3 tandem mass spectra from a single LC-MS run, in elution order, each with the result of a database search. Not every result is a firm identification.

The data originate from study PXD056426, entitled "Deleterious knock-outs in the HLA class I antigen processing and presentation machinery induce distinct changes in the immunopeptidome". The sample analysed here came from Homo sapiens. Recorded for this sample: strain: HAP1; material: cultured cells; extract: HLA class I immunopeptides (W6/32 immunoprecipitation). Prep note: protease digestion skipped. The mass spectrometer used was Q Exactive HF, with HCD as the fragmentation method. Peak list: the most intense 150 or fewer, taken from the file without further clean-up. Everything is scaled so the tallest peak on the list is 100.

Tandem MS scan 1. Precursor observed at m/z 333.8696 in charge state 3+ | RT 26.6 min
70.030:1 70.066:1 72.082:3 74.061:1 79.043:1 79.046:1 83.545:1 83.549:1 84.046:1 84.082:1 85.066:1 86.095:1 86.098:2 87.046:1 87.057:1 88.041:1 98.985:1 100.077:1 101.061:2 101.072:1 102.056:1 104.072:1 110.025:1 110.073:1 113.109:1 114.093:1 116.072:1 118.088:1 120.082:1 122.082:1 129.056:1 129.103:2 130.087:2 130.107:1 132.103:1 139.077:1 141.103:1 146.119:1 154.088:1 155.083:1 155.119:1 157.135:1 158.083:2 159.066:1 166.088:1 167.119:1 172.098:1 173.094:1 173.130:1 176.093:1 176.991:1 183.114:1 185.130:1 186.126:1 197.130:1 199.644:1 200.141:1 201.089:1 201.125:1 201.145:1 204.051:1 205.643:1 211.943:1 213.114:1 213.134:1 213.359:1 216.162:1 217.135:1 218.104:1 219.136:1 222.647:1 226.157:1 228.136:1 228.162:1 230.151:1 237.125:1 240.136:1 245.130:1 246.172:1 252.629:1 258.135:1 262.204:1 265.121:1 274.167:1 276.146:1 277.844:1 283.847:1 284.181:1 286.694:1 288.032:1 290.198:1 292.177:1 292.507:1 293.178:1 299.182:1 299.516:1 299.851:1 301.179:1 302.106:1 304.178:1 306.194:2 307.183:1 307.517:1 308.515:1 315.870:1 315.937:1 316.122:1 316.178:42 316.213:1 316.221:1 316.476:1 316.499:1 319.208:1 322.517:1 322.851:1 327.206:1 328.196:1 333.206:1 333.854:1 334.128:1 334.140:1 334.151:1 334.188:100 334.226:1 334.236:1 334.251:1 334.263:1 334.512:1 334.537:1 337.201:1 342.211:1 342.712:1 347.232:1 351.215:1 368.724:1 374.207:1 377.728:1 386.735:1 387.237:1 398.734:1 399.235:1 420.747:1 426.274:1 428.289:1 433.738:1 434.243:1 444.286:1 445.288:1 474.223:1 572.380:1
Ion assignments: 70.066 [imm P]; 72.082 [imm V]; 74.061 [imm T]; 84.046 [imm E-H2O]; 84.082 [imm K-NH3]; 86.098 [imm L/I]; 87.057 [a1]; 100.077 [y1-H2O]; 102.056 [imm E]; 118.088 [y1]; 200.141 [a2]; 201.125 [y2-H2O]; 201.145 [a2 isotope]; 219.136 [y2]; 222.647 [y4++]; 228.136 [b2]; 286.694 [y5++]; 299.182 [b3]; 328.196 [p-NH3+++]; 342.211 [y6-H2O++]; 342.712 [y6-H2O++ isotope]; 347.232 [y3]; 351.215 [y6++]; 377.728 [y7-H2O++]; 386.735 [y7++]; 387.237 [y7++ isotope]; 426.274 [y4-H2O]; 444.286 [y4]; 445.288 [y4 isotope]; 572.380 [y5]
Matches:
1) NLAEKPKTV, probability 0.90
Elemental formula: C44H78N12O14; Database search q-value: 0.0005; Source protein: Proteasome adapter and scaffold protein ECM29 (ECPAS, Q5VYK3); Stretches of unproven order: N1-L2

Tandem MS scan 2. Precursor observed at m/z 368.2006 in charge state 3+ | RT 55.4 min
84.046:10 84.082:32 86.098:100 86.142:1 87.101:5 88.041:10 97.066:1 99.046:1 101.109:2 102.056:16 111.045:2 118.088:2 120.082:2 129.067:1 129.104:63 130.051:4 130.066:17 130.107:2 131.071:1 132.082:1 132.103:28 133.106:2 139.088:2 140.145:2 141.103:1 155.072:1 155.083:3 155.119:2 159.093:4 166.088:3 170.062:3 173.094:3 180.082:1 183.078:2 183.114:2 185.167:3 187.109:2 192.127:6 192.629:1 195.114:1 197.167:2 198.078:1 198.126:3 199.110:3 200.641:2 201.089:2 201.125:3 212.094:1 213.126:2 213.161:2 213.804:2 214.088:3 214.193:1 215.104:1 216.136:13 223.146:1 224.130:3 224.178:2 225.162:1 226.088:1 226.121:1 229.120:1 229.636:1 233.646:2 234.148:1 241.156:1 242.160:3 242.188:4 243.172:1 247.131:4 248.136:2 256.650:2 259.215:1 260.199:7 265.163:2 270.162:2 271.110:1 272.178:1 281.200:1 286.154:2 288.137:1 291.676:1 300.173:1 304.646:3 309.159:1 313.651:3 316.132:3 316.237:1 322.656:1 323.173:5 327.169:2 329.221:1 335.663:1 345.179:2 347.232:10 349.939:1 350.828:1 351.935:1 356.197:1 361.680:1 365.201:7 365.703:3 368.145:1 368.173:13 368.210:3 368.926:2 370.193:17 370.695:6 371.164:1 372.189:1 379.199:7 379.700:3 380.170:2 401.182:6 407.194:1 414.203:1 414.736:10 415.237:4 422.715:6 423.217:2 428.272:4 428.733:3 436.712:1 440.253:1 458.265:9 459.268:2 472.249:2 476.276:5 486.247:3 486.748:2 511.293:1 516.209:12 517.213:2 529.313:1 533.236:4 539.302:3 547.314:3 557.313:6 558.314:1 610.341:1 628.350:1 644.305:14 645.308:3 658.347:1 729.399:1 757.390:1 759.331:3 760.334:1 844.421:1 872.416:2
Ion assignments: 84.046 [imm E-H2O]; 84.082 [imm K-NH3]; 86.098 [imm L/I]; 87.101 [imm L/I isotope]; 88.041 [imm D]; 101.109 [imm K]; 102.056 [imm E]; 132.103 [y1]; 133.106 [y1 isotope]; 229.120 [y2-H2O]; 247.131 [y2]; 286.154 [b2]; 313.651 [b5-H2O++]; 322.656 [b5++]; 370.193 [b6-H2O++]; 370.695 [b6-H2O++ isotope]; 379.199 [b6++]; 379.700 [b6++ isotope]; 401.182 [b3]; 428.733 [b7++]; 472.249 [internal-DDKI]; 486.247 [b8++]; 486.748 [b8++ isotope]; 516.209 [b4]; 517.213 [b4 isotope]; 644.305 [b5]; 645.308 [b5 isotope]; 729.399 [a6]; 757.390 [b6]
Matches:
1) REDDKIVDL, probability 0.99
Elemental formula: C46H79N13O18; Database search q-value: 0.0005; Source protein: General transcription and DNA repair factor IIH helicase/translocase subunit XPB (ERCC3, P19447); Stretches of unproven order: R1-E2

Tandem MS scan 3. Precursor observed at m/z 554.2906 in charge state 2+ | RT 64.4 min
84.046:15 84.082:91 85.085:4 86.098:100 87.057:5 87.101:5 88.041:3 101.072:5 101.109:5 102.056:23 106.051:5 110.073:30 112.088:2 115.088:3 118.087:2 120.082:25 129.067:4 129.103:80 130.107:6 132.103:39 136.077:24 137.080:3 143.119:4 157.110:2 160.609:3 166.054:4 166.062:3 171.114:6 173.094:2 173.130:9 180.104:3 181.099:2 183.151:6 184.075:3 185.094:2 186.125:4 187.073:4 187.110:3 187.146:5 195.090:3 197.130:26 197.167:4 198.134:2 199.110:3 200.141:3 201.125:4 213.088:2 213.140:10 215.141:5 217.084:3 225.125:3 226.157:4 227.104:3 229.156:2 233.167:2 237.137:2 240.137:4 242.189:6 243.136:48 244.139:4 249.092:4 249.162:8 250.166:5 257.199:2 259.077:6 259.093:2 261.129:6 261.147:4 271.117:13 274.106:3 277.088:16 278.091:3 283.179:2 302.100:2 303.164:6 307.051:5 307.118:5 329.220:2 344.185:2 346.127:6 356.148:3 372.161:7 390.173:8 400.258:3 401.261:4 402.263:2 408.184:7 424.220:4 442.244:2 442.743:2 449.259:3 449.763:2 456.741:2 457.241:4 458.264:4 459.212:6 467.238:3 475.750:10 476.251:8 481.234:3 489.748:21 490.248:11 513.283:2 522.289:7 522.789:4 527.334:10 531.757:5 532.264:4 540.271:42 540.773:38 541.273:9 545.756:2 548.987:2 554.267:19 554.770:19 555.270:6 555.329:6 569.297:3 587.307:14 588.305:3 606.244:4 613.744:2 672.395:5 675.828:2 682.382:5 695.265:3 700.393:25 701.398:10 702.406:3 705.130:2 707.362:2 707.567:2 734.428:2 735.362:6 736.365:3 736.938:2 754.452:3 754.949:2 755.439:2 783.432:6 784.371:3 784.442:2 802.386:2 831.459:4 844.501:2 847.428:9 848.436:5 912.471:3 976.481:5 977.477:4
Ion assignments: 84.046 [imm E-H2O]; 84.082 [imm K-NH3]; 85.085 [imm K-NH3 isotope]; 86.098 [imm L/I]; 87.101 [imm L/I isotope]; 101.109 [a1]; 102.056 [imm E]; 132.103 [y1]; 242.189 [b2]; 243.136 [y2-H2O]; 244.139 [y2-H2O isotope]; 261.147 [y2]; 329.220 [b3]; 344.185 [y3-CH4SO]; 346.127 [internal-SEE]; 390.173 [y3-H2O]; 408.184 [y3]; 424.220 [b7++]; 458.264 [b4]; 459.212 [internal-LSEE]; 522.289 [p-CH4SO++]; 522.789 [p-CH4SO++ isotope]; 569.297 [b5-H2O]; 587.307 [b5]; 588.305 [b5 isotope]; 672.395 [a6]; 682.382 [b6-H2O]; 700.393 [b6]; 701.398 [b6 isotope]; 702.406 [b6 2nd isotope]; 783.432 [b7-CH4SO]; 784.442 [b7-CH4SO isotope]; 802.386 [y7-CH4SO]; 847.428 [b7]; 848.436 [b7 isotope]; 912.471 [b8-CH4SO]; 976.481 [b8]; 977.477 [b8 isotope]
Matches:
1) KLSEEIM(+15.99)EI, probability 0.80
2) KESLELM(+15.99)EL, probability 0.15
Another sequence also explains some of the peaks.